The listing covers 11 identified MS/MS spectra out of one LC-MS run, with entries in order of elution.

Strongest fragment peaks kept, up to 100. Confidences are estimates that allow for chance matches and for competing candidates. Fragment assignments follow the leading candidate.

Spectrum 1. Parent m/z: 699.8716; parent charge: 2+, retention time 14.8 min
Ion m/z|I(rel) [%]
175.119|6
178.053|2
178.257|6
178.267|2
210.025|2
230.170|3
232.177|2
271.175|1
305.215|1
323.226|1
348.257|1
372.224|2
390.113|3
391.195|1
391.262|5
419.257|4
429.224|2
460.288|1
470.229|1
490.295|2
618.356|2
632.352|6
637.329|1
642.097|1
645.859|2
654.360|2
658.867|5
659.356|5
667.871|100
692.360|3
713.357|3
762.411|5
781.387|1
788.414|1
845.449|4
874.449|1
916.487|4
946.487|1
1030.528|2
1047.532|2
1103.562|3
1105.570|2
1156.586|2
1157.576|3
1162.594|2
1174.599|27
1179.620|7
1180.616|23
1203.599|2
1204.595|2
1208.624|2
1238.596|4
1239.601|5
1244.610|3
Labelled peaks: 175.12 = y1 +R, 460.29 = y4 +ATI, 618.36 = y6 +AS, 762.41 = y8 +GS, 419.26 = b1 +[+304.2071]-N, 490.30 = b2 +A, 637.33 = b3 +M[+15.9949], 781.39 = b5 +GS, 271.18 = y2-NH3, 372.22 = y3-NH3, 845.45 = y9-CH4SO, 916.49 = y10-CH4SO, 946.49 = b8-CH4SO, 1047.53 = b9-CH4SO, 391.26 = a1, 667.87 = parent-CH4SO^2, 305.22 = intact tag
Top hit: [+304.2071]-NAM[+15.9949]GSASATIR, high
Mods: a TMTpro tag on the N-terminus and oxidation on M3
Bond coverage: 6 of 10

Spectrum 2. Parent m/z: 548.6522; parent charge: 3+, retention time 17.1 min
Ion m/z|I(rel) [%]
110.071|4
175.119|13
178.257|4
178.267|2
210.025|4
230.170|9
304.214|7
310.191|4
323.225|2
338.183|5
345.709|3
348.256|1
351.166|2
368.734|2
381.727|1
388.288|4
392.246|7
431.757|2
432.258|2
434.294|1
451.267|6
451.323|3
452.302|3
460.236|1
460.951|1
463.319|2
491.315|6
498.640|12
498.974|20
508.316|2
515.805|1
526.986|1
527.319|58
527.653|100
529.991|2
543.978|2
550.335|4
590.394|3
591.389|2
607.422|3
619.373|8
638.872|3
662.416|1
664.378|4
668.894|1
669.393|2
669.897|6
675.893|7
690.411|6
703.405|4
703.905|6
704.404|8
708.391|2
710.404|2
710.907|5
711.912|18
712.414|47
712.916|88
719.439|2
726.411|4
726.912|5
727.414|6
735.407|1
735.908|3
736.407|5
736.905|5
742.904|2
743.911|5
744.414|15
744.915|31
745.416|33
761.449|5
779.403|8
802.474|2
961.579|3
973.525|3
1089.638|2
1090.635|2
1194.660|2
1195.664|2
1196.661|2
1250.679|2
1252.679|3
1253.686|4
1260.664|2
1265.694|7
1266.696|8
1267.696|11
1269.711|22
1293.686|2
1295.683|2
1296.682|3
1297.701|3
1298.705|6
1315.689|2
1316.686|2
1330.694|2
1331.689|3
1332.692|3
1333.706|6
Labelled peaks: 175.12 = y1 +R, 607.42 = y2 +K[+304.2071], 304.21 = y2^2, 368.73 = y3^2 +E, 392.25 = b1 +[+304.2071]-S, 491.32 = b2 +V, 619.37 = b3 +Q, 690.41 = b4 +A, 761.45 = b5 +A, 590.39 = y2-NH3, 719.44 = y3-NH3, 961.58 = y6-CH4SO, 1089.64 = y7-CH4SO, 744.41 = b5-NH3, 973.53 = b7-CH4SO, 726.41 = b8-H2O^2, 463.32 = a2, 662.42 = a4, 527.32 = parent-CH4SO^3, 527.65 = parent-CH4SO^3 isotope, 726.91 = b8-H2O^2 isotope, 727.41 = b8-H2O^2 2nd isotope, 1090.64 = y7-CH4SO isotope
Top hit: [+304.2071]-SVQAAM[+15.9949]EK[+304.2071]R, high
Mods: a TMTpro tag on the N-terminus, oxidation on M6 and a TMTpro tag on K8
Bond coverage: 8 of 8

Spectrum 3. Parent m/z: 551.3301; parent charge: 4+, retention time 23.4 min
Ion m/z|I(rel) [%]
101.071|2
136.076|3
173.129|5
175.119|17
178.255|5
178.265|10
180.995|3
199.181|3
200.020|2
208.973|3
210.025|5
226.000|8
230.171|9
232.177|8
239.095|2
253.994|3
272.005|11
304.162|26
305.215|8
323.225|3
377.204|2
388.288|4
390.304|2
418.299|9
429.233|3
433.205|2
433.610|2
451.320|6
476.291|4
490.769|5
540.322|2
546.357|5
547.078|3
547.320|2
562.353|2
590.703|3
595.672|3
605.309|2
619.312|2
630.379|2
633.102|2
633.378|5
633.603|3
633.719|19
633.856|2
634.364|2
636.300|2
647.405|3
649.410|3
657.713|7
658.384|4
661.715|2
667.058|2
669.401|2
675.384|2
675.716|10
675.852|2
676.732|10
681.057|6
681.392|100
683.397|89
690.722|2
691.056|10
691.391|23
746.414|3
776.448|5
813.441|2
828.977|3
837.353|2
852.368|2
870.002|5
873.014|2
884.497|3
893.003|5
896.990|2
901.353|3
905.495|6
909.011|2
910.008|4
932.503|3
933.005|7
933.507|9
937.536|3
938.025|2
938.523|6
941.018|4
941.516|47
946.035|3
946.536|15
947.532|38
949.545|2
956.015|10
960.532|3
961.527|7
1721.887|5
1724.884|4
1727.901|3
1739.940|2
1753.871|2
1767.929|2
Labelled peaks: 175.12 = y1 +R, 304.16 = y2 +E, 433.21 = y3 +E, 649.41 = y5^2 +K[+304.2071]K[+304.2071], 476.29 = y6^3 +E, 828.98 = y8^2 +TE, 893.00 = y9^2 +Q, 595.67 = y9^3, 418.30 = b1 +[+304.2071]-L, 546.36 = b2 +Q, 647.41 = b3 +T, 776.45 = b4 +E, 905.50 = b5 +E, 669.40 = b6^2 +K[+304.2071], 590.70 = b7^3 +K[+304.2071], 633.72 = b8^3 +E, 676.73 = b9^3 +E, 884.50 = y9-NH3^2, 630.38 = b3-NH3, 390.30 = a1, 547.08 = parent-NH3^4, 101.07 = imm. Q, 305.22 = intact tag
Top hit: [+304.2071]-LQTEEK[+304.2071]K[+304.2071]EER, very high
Mods: a TMTpro tag on the N-terminus, a TMTpro tag on K6 and a TMTpro tag on K7
Bond coverage: 9 of 9

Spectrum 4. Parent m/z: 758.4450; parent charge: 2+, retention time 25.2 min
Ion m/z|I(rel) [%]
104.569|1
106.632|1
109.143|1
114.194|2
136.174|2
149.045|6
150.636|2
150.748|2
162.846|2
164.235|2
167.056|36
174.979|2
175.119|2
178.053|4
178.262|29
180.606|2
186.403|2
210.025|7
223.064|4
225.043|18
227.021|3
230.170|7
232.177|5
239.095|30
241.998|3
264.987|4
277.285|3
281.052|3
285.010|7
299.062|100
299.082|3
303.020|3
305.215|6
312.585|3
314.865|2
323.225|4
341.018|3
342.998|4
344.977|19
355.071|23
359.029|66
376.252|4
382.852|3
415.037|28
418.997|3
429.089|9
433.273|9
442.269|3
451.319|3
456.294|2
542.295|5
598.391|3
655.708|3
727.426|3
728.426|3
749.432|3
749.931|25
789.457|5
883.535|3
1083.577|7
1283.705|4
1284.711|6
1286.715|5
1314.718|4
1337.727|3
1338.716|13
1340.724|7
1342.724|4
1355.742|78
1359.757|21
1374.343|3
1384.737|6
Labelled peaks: 451.32 = y1 +K[+304.2071], 598.39 = y2 +F, 727.43 = y3 +E, 883.54 = y4 +R, 442.27 = y4^2, 376.25 = b1 +[+304.2071]-A, 433.27 = b2 +G, 789.46 = b5 +AER, 749.43 = parent-H2O^2, 749.93 = parent-NH3^2, 305.22 = intact tag
Top hit: [+304.2071]-AGAEREFK[+304.2071], high
Mods: a TMTpro tag on the N-terminus and a TMTpro tag on K8
Bond coverage: 6 of 7

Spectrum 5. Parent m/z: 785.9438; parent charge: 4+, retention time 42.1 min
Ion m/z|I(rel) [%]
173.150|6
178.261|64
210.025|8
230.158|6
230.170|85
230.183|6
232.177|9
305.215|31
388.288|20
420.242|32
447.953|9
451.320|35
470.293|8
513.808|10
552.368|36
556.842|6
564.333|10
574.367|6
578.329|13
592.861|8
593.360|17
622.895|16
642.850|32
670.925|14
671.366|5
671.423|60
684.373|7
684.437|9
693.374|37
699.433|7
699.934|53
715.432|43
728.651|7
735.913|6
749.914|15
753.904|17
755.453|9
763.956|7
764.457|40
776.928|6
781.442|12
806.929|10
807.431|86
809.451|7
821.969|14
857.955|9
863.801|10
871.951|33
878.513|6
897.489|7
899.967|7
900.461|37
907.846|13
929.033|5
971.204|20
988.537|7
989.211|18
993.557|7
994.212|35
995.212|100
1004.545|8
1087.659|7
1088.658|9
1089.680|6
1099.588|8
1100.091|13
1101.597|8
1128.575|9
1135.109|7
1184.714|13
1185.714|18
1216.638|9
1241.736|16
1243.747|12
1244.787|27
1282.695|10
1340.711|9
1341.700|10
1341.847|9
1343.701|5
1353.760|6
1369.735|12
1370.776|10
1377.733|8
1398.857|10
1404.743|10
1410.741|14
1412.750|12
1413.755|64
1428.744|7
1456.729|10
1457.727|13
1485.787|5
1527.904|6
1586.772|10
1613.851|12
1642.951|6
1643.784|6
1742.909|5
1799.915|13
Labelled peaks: 451.32 = y1 +K[+304.2071], 552.37 = y2 +T, 715.43 = y3 +Y, 574.37 = y4^2 +K[+304.2071], 1244.79 = y5 +P, 622.90 = y5^2, 1341.85 = y6 +P, 671.42 = y6^2, 447.95 = y6^3, 1398.86 = y7 +G, 699.93 = y7^2, 1527.90 = y8 +E, 764.46 = y8^2, 821.97 = y9^2 +D, 878.51 = y10^2 +L, 929.03 = y11^2 +T, 993.56 = y12^2 +E, 1101.60 = y14^2 +SE, 907.85 = y16^3 +SK[+304.2071], 420.24 = b1 +[+304.2071]-D, 470.29 = b3^2 +SK[+304.2071], 513.81 = b4^2 +S, 578.33 = b5^2 +E, 642.85 = b6^2 +E, 693.37 = b7^2 +T, 749.91 = b8^2 +L, 1613.85 = b9 +D, 807.43 = b9^2, 1742.91 = b10 +E, 871.95 = b10^2, 1799.92 = b11 +G, 900.46 = b11^2, 809.45 = b14^3 +PPK[+304.2071], 863.80 = b15^3 +Y, 897.49 = b16^3 +T, 755.45 = y8-H2O^2, 684.37 = b7-H2O^2, 781.44 = parent-H2O^4, 684.44 = internal GPPK[+304.2071], 305.22 = intact tag
Top hit: [+304.2071]-DSK[+304.2071]SEETLDEGPPK[+304.2071]YTK[+304.2071], very high
Mods: a TMTpro tag on the N-terminus, a TMTpro tag on K3, a TMTpro tag on K14 and a TMTpro tag on K17
Bond coverage: 15 of 16

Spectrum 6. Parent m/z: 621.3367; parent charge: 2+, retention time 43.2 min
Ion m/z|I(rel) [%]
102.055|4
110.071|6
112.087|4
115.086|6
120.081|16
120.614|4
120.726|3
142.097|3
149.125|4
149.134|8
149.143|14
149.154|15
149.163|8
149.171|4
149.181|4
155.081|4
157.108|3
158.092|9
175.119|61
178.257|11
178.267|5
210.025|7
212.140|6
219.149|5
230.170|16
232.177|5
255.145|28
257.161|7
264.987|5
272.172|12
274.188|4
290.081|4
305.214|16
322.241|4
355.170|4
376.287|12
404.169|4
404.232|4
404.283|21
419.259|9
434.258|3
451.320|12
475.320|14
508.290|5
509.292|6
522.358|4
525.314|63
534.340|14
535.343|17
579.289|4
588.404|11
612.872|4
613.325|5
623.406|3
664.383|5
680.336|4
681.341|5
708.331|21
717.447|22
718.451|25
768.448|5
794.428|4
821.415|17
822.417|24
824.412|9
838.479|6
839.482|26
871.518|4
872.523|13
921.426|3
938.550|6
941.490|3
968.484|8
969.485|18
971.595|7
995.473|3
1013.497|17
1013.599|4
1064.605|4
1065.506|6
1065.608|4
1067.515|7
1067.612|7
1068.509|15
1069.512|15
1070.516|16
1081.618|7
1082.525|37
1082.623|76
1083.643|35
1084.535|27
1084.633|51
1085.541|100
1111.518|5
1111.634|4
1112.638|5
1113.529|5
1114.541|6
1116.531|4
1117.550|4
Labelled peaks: 175.12 = y1 +R, 274.19 = y2 +V, 534.34 = y4 +LF, 419.26 = b1 +[+304.2071]-N, 579.29 = b2 +C[+57.0215], 708.33 = b3 +E, 821.42 = b4 +L, 968.48 = b5 +F, 157.11 = y1-H2O, 158.09 = y1-NH3, 257.16 = y2-NH3, 404.23 = y3-NH3, 680.34 = a3, 102.06 = imm. E, 112.09 = imm. R-NH3, 120.08 = imm. F, 305.21 = intact tag
Top hit: [+304.2071]-NC[+57.0215]ELFVR, high
Mods: a TMTpro tag on the N-terminus and carbamidomethylation on C2
Bond coverage: 6 of 6
Further peaks fit a co-eluting peptide: [+304.2071]-VAIEPGVPR (2+, m/z 621.38): 272.17 = y2, 475.32 = b2, 525.31 = y5, 588.40 = b3, 717.45 = b4, 838.48 = y8, 871.52 = b6

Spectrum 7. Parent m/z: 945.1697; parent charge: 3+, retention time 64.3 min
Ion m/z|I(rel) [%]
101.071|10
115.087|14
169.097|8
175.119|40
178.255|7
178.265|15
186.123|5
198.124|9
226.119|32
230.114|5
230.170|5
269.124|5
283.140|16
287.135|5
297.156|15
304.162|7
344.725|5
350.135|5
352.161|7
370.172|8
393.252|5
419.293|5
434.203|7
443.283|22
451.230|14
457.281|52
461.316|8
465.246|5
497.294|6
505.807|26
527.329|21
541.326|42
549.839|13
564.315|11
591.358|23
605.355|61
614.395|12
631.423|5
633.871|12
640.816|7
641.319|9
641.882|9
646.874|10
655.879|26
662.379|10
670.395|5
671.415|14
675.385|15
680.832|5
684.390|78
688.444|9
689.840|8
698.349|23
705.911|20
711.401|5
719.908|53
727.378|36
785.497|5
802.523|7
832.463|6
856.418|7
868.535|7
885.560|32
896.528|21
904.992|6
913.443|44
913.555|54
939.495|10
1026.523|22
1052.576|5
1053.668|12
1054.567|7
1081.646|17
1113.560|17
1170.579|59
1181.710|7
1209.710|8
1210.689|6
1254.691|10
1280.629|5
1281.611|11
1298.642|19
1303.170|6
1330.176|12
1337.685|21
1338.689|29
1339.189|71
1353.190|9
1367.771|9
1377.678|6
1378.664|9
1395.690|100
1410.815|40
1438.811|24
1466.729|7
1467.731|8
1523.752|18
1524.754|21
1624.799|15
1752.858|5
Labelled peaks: 175.12 = y1 +R, 304.16 = y2 +E, 451.23 = y3 +F, 226.12 = y3^2, 564.32 = y4 +L, 727.38 = y5 +Y, 856.42 = y6 +E, 913.44 = y7 +G, 1026.52 = y8 +L, 1113.56 = y9 +S, 1170.58 = y10 +G, 1298.64 = y11 +Q, 1395.69 = y12 +P, 698.35 = y12^2, 1466.73 = y13 +A, 1523.75 = y14 +G, 1624.80 = y15 +T, 1752.86 = y16 +Q, 461.32 = b1 +[+304.2071]-R, 631.42 = b3 +VA, 688.44 = b4 +G, 344.73 = b4^2, 785.50 = b5 +P, 393.25 = b5^2, 913.56 = b6 +Q, 457.28 = b6^2, 505.81 = b7^2 +P, 1081.65 = b8 +A, 541.33 = b8^2, 1209.71 = b9 +Q, 605.36 = b9^2, 655.88 = b10^2 +T, 1367.77 = b11 +G, 684.39 = b11^2, 1438.81 = b12 +A, 719.91 = b12^2, 832.46 = b14^2 +PQ, 287.14 = y2-NH3, 434.20 = y3-NH3, 1280.63 = y11-H2O, 1281.61 = y11-NH3, 640.82 = y11-H2O^2, 1377.68 = y12-H2O, 1378.66 = y12-NH3, 689.84 = y12-NH3^2, 614.40 = b3-NH3, 671.42 = b4-NH3, 896.53 = b6-NH3, 497.29 = b7-NH3^2, 646.87 = b10-H2O^2, 675.39 = b11-H2O^2, 711.40 = b12-NH3^2, 885.56 = a6, 1181.71 = a9, 1410.82 = a12, 939.50 = parent-NH3^3, 169.10 = internal PA, 230.11 = internal QT, 283.14 = internal GPQ, 297.16 = internal QPA, 350.14 = internal GEY, 370.17 = internal PQGS, 101.07 = imm. Q, 641.32 = y11-H2O^2 isotope, 1467.73 = y13 isotope, 1524.75 = y14 isotope
Top hit: [+304.2071]-RVAGPQPAQTGAPQGSLGEYLFER, very high
Mods: a TMTpro tag on the N-terminus
Bond coverage: 22 of 23

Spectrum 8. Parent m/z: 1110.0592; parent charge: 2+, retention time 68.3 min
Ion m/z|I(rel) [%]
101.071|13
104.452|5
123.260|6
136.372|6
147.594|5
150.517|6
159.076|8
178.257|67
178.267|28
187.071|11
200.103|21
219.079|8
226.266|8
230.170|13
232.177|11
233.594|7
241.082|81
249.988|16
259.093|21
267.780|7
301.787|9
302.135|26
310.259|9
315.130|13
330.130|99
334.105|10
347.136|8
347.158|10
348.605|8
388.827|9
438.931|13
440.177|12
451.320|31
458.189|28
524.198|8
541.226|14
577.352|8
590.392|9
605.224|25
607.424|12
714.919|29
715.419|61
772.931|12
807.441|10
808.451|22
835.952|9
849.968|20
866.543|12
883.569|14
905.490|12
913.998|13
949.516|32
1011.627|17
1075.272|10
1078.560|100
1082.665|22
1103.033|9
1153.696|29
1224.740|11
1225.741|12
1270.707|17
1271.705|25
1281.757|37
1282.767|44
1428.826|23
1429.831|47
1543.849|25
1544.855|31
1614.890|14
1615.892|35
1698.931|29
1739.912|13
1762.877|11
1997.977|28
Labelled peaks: 451.32 = y1 +K[+304.2071], 607.42 = y2 +R, 883.57 = y4 +YL, 1011.63 = y5 +Q, 1082.67 = y6 +A, 1153.70 = y7 +A, 1224.74 = y8 +A, 1281.76 = y9 +G, 1428.83 = y10 +F, 714.92 = y10^2, 1543.85 = y11 +D, 1614.89 = y12 +A, 259.09 = b2 +[+42.0106]-TD, 330.13 = b3 +A, 458.19 = b4 +Q, 605.22 = b5 +M[+15.9949], 590.39 = y2-NH3, 866.54 = y4-NH3, 241.08 = b2-H2O, 440.18 = b4-H2O, 541.23 = b5-CH4SO, 302.14 = a3, 200.10 = internal GAA, 315.13 = internal DAQ, 334.11 = internal M[+15.9949]AD, 347.14 = internal AQM[+15.9949], 101.07 = imm. Q, 1225.74 = y8 isotope, 1282.77 = y9 isotope, 1544.86 = y11 isotope
Top hit: [+42.0106]-TDAQM[+15.9949]ADFGAAAQYLRK[+304.2071], very high
Mods: acetylation on the N-terminus, oxidation on M5 and a TMTpro tag on K17
Bond coverage: 14 of 16

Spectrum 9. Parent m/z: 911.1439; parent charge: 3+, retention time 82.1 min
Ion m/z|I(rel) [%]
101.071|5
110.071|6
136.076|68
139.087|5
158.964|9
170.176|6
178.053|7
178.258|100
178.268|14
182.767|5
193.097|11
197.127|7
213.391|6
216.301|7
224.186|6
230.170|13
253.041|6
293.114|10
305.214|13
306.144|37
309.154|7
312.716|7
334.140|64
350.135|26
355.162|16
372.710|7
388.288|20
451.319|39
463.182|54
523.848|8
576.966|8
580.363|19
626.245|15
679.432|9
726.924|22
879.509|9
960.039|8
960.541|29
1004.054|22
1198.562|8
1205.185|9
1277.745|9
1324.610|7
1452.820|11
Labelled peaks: 451.32 = y1 +K[+304.2071], 523.85 = y3^2 +K[+304.2071]Y, 726.92 = y7^2, 960.54 = y11^2, 1004.05 = y12^2 +S, 334.14 = b3 +[+42.0106]-AGY, 463.18 = b4 +E, 626.25 = b5 +Y, 306.14 = a3, 293.11 = internal YE, 350.14 = internal GYE, 355.16 = internal PEQ, 101.07 = imm. Q, 136.08 = imm. Y, 305.21 = intact tag
Top hit: [+42.0106]-AGYEYVSPEQLSGFDK[+304.2071]YK[+304.2071], high
Mods: acetylation on the N-terminus, a TMTpro tag on K16 and a TMTpro tag on K18
Bond coverage: 8 of 17

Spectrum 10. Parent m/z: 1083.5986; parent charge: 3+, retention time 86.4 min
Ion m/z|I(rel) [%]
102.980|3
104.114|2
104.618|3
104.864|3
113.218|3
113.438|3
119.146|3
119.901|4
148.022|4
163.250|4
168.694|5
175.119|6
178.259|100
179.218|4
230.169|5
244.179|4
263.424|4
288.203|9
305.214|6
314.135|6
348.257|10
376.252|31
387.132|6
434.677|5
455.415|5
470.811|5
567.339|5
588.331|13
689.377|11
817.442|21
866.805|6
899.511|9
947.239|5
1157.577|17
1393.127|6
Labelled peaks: 175.12 = y1 +R, 288.20 = y2 +L, 817.44 = y7, 1157.58 = y10 +PQD, 376.25 = b1 +[+304.2071]-A, 588.33 = b3 +PD, 689.38 = b4 +T, 899.51 = b6 +PL, 348.26 = a1, 314.14 = internal PDT, 305.21 = intact tag
Top hit: [+304.2071]-APDTPLLQGIADYK[+304.2071]PQDGETIELR, high
Mods: a TMTpro tag on the N-terminus and a TMTpro tag on K14
Bond coverage: 8 of 23

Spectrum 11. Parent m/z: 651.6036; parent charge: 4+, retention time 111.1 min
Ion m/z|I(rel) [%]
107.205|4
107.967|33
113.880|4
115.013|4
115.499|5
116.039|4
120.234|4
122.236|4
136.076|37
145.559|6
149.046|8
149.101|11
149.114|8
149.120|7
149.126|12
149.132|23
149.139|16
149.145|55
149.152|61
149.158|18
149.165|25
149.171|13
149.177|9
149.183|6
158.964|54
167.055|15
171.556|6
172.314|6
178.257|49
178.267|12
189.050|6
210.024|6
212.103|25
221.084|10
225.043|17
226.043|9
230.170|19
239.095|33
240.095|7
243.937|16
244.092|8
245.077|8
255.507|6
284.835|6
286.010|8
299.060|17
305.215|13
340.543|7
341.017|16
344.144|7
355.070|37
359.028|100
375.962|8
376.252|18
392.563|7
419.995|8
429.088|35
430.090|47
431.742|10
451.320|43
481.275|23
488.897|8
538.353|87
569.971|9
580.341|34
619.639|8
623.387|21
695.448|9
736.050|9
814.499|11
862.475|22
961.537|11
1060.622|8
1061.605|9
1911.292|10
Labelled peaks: 451.32 = y1 +K[+304.2071], 538.35 = y2 +S, 814.50 = y4 +YL, 376.25 = b1 +[+304.2071]-A, 580.34 = b3 +FG, 862.48 = b6 +APN, 961.54 = b7 +V, 1060.62 = b8 +V, 344.14 = internal VED, 136.08 = imm. Y, 305.22 = intact tag
Top hit: [+304.2071]-AFGAPNVVEDEIDQYLSK[+304.2071], high
Mods: a TMTpro tag on the N-terminus and a TMTpro tag on K18
Bond coverage: 8 of 17

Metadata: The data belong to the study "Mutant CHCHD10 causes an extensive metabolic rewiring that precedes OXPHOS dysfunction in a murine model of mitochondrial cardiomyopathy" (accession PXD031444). Derived from Mus musculus. Proteolytic enzyme: trypsin. How were the spectra acquired? On Orbitrap Fusion Lumos, using HCD.